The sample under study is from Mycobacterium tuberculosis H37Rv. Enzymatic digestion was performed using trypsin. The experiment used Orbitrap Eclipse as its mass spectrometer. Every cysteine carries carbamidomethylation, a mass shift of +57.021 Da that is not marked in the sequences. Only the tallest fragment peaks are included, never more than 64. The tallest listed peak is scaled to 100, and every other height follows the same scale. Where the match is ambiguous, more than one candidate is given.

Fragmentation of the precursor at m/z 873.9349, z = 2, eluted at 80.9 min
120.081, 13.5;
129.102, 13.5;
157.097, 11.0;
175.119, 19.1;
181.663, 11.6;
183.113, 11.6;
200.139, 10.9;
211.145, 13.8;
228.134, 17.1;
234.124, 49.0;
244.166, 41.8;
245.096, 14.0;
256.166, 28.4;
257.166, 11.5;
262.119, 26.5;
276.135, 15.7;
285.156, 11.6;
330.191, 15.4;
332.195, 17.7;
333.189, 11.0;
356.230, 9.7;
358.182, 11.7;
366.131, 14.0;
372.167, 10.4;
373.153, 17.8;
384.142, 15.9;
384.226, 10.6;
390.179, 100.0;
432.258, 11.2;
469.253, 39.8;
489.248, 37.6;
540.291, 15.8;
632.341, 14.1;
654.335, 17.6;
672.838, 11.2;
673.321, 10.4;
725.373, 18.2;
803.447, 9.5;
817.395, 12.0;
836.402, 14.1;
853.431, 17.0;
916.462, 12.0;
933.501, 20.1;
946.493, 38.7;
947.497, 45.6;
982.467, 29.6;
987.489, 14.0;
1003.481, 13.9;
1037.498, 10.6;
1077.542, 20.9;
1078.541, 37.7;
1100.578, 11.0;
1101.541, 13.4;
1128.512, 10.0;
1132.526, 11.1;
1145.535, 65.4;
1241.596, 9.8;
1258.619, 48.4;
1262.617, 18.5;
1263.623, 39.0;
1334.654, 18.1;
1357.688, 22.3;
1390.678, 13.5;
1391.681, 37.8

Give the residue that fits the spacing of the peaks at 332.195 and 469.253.
The interval measures 137.058 and matches histidine (H), residue mass 137.059.

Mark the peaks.
332.20 y(3)
469.25 y(4)
540.29 y(5)
654.34 y(6)
725.37 y(7)
853.43 y(8)
982.47 y(9)
1145.54 y(10)
1258.62 y(11)
1357.69 y(12)
262.12 b(2)
390.18 b(3)
489.25 b(4)
129.10 y(1)-H2O
836.40 y(8)-NH3
1128.51 y(10)-NH3
1241.60 y(11)-NH3
245.10 b(2)-NH3
372.17 b(3)-H2O
373.15 b(3)-NH3
234.12 a(2)
200.14 internal-QV-CO
228.13 internal-QV
276.14 internal-FQ
120.08 immonium F

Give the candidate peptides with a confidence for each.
{"NFQVIYEQANAHGQK": 0.99}

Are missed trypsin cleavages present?
No missed sites.

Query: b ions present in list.
b2, b3 and b4.